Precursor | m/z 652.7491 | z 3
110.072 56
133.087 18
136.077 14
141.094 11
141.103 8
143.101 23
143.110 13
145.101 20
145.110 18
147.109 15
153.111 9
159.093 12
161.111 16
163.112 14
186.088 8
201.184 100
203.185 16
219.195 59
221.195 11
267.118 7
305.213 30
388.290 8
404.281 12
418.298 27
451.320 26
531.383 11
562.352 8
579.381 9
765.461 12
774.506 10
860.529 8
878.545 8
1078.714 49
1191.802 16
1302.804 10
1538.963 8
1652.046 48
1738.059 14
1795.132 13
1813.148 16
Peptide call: (+304.21)-LLK(+304.21)DLWQK(+304.21)
ID confidence: confident
Close rivals: none
Calculated mass: 1955.2336 Da
Explained intensity: 30%
Bonds covered: 6 of 7
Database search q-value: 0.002
Protein match: Fibrinogen beta chain (FGB, P02675)
Peptide ends: one end was not made by the enzyme
Matched peaks:
  159.09 Imm-W
  305.21 whole tag
  418.30 b1+
  451.32 y1+
  531.38 b2+
  562.35 y2-NH3+
  579.38 y2+
  765.46 y3+
  774.51 LK(+304.21)DL internal
  860.53 y4-H2O+
  878.55 y4+
  1078.71 b4+
  1191.80 b5+
  1538.96 y7+

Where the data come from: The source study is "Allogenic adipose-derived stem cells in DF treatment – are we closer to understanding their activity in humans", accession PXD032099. Derived from Homo sapiens. Experimental condition: material: wound scraping; clinical group: neuropathic diabetic foot ulcer. Proteolytic enzyme: trypsin. Measured on Q Exactive. Fragment m/z values are singly charged equivalents where a charge could be assigned, and as recorded otherwise.